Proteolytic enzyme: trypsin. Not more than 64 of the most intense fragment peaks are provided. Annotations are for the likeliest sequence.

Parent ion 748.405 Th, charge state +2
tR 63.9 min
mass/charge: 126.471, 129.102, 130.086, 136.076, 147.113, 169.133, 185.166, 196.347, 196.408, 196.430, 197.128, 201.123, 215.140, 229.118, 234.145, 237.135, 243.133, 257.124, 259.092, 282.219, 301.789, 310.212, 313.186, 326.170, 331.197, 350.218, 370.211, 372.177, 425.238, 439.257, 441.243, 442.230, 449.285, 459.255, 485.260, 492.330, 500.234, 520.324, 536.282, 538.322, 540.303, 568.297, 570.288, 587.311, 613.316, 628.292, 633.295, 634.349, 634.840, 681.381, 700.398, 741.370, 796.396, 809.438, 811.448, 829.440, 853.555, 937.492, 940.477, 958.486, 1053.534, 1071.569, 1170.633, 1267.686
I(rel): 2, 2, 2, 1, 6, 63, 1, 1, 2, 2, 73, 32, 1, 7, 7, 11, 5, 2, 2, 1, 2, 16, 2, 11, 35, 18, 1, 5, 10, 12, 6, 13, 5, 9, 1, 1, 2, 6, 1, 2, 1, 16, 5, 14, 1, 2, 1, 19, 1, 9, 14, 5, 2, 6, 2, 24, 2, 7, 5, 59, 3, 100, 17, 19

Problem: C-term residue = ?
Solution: Residue: lysine (K).

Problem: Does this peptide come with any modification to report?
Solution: No, there is none to report.

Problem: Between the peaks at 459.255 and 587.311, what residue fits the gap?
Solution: Delta = 128.056; match: glutamine (Q) (residue mass 128.059).

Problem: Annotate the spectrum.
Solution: [(1071.569, "y9+"), (197.128, "int PV"), (169.133, "int PV-CO"), (958.486, "y8+"), (331.197, "y3+"), (201.123, "a2+"), (829.440, "y7+"), (634.349, "y11++"), (1267.686, "y11+"), (1170.633, "y10+"), (310.212, "int IPV"), (568.297, "int PVIEE"), (700.398, "y6+"), (587.311, "y5+"), (442.230, "y4-NH3+"), (439.257, "int PVIE"), (326.170, "b3+"), (425.238, "b4+"), (681.381, "int PVIEEI"), (459.255, "y4+"), (229.118, "b2+"), (234.145, "y2+"), (441.243, "y4-H2O+"), (147.113, "y1+"), (570.288, "y5-NH3+"), (372.177, "int IEE"), (940.477, "y8-H2O+"), (243.133, "int IE"), (313.186, "y3-H2O+"), (129.102, "y1-H2O+"), (257.124, "int QQ"), (130.086, "y1-NH3+"), (538.322, "b5+"), (500.234, "int EEIQ"), (259.092, "int EE"), (215.140, "int IE-CO"), (536.282, "y9++"), (485.260, "int IEEI")]

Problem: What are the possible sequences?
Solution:
1. DIPVIEEIQQPSK - 0.99

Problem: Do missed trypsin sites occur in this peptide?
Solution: Count: 0.

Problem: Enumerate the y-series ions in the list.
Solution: y1, y2, y3, y4, y5, y6, y7, y8, y9, y10 and y11.

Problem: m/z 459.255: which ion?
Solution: The identity of the m/z 459.255 peak is y4+: the last 4 residues (QPSK), charge 1+.

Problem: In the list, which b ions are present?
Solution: b2, b3, b4 and b5.